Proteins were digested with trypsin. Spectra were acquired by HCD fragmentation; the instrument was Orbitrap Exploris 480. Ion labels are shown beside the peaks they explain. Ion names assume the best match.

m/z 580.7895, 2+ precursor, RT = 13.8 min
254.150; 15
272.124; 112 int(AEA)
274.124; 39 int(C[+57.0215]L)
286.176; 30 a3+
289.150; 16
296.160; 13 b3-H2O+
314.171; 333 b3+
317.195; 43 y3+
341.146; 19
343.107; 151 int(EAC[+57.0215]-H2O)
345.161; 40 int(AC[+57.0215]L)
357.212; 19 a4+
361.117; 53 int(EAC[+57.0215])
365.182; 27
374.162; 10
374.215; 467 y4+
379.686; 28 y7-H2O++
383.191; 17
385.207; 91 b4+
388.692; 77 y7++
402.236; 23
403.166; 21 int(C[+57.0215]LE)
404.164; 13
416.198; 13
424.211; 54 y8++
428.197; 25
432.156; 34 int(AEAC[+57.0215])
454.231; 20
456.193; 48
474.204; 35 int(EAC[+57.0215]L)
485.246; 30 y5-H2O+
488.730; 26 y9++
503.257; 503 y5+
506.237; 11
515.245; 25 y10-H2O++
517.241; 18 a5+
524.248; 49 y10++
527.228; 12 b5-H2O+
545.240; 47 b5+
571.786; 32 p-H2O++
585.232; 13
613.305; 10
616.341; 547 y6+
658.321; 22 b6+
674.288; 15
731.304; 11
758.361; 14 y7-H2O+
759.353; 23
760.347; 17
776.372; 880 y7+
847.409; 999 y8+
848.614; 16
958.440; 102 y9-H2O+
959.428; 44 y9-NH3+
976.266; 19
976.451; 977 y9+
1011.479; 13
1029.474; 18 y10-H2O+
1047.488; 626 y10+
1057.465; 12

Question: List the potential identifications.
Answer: IAEAC[+57.0215]LEGAAR
How sure: 99%

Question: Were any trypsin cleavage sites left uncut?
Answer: Missed cleavages: none.